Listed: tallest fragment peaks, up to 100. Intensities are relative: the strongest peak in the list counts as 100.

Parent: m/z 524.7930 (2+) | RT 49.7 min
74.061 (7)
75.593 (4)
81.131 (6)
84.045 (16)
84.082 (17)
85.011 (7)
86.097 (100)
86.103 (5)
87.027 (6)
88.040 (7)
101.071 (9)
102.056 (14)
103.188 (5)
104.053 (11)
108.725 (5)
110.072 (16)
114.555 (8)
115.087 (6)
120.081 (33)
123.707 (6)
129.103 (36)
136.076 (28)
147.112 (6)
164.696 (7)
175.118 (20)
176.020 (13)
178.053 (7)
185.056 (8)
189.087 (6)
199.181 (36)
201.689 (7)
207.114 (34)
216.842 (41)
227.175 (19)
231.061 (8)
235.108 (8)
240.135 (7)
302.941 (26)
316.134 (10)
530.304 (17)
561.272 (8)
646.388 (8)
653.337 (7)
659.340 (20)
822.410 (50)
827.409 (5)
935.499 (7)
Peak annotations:
175.12 → y1
530.30 → y4
659.34 → y5
822.41 → y6
935.50 → y7
227.18 → b2
199.18 → a2
84.05 → Imm-E-H2O
86.10 → Imm-L/I
101.07 → Imm-Q
102.06 → Imm-E
136.08 → Imm-Y
First choice: LLYEIQNR - 0.99
Molecular formula: C47H77N13O14 | Precursor error: +0.1 ppm | Intensity explained: 46% | Bond coverage: 5 of 7 | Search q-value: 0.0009 | Residues whose order the peaks leave open: I5-N7

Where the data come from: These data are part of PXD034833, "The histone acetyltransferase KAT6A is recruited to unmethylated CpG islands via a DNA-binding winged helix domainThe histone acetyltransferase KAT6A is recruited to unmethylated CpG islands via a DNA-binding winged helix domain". Sample species: Homo sapiens. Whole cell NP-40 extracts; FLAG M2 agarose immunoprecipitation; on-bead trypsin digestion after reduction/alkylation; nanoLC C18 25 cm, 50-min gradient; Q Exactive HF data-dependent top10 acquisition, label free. The protease here was trypsin. Instrument used: Q Exactive HF. Fragmentation used: HCD.